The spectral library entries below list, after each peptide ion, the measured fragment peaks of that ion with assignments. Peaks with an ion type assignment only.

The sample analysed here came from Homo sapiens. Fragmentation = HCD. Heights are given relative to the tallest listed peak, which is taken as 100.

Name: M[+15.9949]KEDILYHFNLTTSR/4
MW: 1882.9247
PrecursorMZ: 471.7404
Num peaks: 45
136.076 16 Imm-Y
158.092 5 y1-NH3
175.119 23 y1
187.144 3 internal LT-CO
199.180 7 internal IL-CO
203.102 8 internal TT
212.139 5 b2-CH4SO
215.139 5 internal LT
227.176 5 internal IL
228.133 4 internal NL
245.124 5 y2-NH3
257.139 3 internal HF-CO
262.150 20 y2
273.134 4 internal YH-CO
276.137 9 b2
285.133 4 internal HF
301.129 18 internal YH
345.188 4 y3-H2O
363.198 100 y3
399.180 5 internal HFN
405.182 5 b3
414.213 6 internal LYH
448.196 4 internal YHF
464.247 51 y4
479.248 6 y8-H2O^2
488.254 19 y8^2
520.207 29 b4
523.753 10 b8^2
561.277 7 y9-NH3^2
569.290 3 b5-CH4SO
569.787 15 y9^2
577.336 4 y5
597.286 10 b9^2
605.294 5 a5
617.327 3 y10-H2O^2
626.328 12 y10^2
633.291 26 b5
654.307 58 b10^2
691.372 10 y6
710.849 8 b11^2
746.371 6 b6
820.435 4 y7-H2O
838.441 22 y7
909.438 8 b7
975.500 4 y8
Certainty: very high